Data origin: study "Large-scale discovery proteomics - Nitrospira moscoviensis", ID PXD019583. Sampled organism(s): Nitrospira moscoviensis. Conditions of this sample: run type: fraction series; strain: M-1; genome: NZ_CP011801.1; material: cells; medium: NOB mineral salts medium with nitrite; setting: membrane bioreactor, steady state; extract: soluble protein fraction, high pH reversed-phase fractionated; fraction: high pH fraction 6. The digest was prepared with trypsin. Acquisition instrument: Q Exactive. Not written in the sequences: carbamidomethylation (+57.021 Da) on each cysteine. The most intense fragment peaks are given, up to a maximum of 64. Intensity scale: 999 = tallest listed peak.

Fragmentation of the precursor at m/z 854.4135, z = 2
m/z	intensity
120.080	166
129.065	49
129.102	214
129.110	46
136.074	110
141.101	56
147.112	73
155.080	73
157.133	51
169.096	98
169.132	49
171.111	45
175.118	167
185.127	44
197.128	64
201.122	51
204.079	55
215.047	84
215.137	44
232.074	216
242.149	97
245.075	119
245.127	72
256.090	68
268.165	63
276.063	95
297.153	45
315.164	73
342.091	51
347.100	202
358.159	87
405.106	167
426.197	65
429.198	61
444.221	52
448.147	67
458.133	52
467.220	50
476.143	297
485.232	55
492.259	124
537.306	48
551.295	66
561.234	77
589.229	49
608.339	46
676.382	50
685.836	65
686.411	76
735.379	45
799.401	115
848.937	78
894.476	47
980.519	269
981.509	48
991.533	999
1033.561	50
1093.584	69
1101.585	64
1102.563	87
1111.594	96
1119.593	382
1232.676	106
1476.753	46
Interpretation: ACDEIQPAFAISMVR
Conf.: secure
Runners-up: none in contention
Mods: only the fixed ones
Formula: C73H118N20O23S2
Precursor error: +0.3 ppm
Share of listed intensity explained: 64%
Backbone bonds with an ion: 9 of 14
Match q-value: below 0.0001
Protein: Formate dehydrogenase, alpha subunit (fdsA, A0A0K2GHV6)
Position in protein: 149-163
Neutral mass: 1706.812 Da
Stretches of unproven order: A1-C2, A8-F9, A10-I11, S12-V14
What each peak is:
120.080	166	imm F
129.065	49	?
129.102	214	?
129.110	46	?
136.074	110	?
141.101	56	internal-PA-CO
147.112	73	?
155.080	73	?
157.133	51	internal-AI-CO
169.096	98	internal-PA
169.132	49	?
171.111	45	?
175.118	167	y1
185.127	44	internal-AI
197.128	64	?
201.122	51	internal-IS
204.079	55	a2
215.047	84	?
215.137	44	?
232.074	216	b2
242.149	97	internal-IQ
245.075	119	internal-DE
245.127	72	?
256.090	68	?
268.165	63	?
276.063	95	internal-CD
297.153	45	internal-QPA
315.164	73	?
342.091	51	?
347.100	202	b3
358.159	87	internal-DEI
405.106	167	internal-CDE
426.197	65	?
429.198	61	?
444.221	52	internal-QPAF
448.147	67	a4
458.133	52	b4-H2O
467.220	50	?
476.143	297	b4
485.232	55	?
492.259	124	y4
537.306	48	?
551.295	66	y10-H2O²⁺
561.234	77	a5
589.229	49	b5
608.339	46	?
676.382	50	y6
685.836	65	?
686.411	76	?
735.379	45	?
799.401	115	?
848.937	78	?
894.476	47	y8
980.519	269	?
981.509	48	?
991.533	999	y9
1033.561	50	?
1093.584	69	?
1101.585	64	y10-H2O
1102.563	87	y10-NH3
1111.594	96	?
1119.593	382	y10
1232.676	106	y11
1476.753	46	y13